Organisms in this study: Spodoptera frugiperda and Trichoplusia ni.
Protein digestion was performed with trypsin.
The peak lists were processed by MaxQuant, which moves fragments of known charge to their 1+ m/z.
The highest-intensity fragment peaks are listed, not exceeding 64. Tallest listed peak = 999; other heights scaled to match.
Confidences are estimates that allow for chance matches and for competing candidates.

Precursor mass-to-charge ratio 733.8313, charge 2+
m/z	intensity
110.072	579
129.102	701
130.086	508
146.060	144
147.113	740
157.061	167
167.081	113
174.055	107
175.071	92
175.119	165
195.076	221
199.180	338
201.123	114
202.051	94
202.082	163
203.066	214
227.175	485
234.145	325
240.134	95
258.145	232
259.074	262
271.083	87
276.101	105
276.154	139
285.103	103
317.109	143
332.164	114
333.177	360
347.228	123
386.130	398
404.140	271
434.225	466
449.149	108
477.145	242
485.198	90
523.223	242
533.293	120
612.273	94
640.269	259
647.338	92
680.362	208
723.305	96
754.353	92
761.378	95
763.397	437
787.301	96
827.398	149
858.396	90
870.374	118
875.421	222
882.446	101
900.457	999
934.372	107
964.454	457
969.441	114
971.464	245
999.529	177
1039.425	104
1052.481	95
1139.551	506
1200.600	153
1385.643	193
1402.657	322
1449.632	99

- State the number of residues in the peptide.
  The peptide has 13 residues.

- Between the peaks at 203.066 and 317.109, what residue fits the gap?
  The peaks are 114.043 apart, matching asparagine (N) with residue mass 114.043.

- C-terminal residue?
  It is lysine (K).

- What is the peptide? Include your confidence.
  SDNSVHM(ox)FVTGEK
How sure: 99%

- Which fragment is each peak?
  110.072 = immonium H; 129.102 = y1-H2O; 130.086 = y1-NH3; 147.113 = y1; 175.071 = a2; 203.066 = b2; 258.145 = y2-H2O; 276.154 = y2; 317.109 = b3; 333.177 = y3; 386.130 = b4-H2O; 404.140 = b4; 434.225 = y4; 485.198 = b5-H2O; 533.293 = y5; 612.273 = a6; 640.269 = b6; 680.362 = y6; 723.305 = b7-CH4SO; 763.397 = y7-CH4SO; 787.301 = b7; 827.398 = y7; 870.374 = b8-CH4SO; 900.457 = y8-CH4SO; 934.372 = b8; 964.454 = y8; 969.441 = b9-CH4SO; 999.529 = y9-CH4SO; 1200.600 = y11-CH4SO

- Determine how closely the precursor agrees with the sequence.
  Taking 733.8326 as the calculated m/z, the error equals -1.8 ppm.